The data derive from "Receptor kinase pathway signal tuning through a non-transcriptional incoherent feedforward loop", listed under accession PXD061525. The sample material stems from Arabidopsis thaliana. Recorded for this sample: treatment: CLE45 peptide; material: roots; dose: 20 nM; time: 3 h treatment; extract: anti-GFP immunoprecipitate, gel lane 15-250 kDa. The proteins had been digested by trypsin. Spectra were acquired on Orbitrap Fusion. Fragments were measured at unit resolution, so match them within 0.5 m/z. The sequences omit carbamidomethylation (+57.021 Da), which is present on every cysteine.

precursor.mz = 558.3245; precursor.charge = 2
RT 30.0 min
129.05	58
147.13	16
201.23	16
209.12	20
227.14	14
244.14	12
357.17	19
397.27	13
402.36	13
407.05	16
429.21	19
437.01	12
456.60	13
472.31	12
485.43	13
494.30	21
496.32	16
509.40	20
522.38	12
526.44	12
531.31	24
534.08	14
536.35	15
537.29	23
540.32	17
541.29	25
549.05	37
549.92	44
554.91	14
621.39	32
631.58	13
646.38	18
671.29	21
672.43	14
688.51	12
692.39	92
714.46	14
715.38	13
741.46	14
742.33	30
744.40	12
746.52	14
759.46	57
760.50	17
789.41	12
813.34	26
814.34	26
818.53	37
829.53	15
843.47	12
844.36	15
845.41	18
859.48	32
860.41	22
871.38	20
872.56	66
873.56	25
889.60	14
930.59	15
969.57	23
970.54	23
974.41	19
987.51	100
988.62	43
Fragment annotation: 147.13 = y1, 531.31 = y4, 646.38 = y5, 759.46 = y6, 872.56 = y7, 437.01 = y7^2, 987.51 = y8, 494.30 = y8^2, 244.14 = b2, 357.17 = b3, 741.46 = b6, 969.57 = b8, 129.05 = y1-18, 227.14 = b2-17, 485.43 = b8^2 or y8-18^2, 549.05 = prec-18^2, 760.50 = y6 iso1, 873.56 = y7 iso1, 988.62 = y8 iso1
Peptide candidates:
- KDILDRVEK | confident, 99%
Mods: none
Chemical formula: C48H86N14O16
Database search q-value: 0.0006
Measured neutral mass: 1114.634 Da
Order taken from the database: V7-E8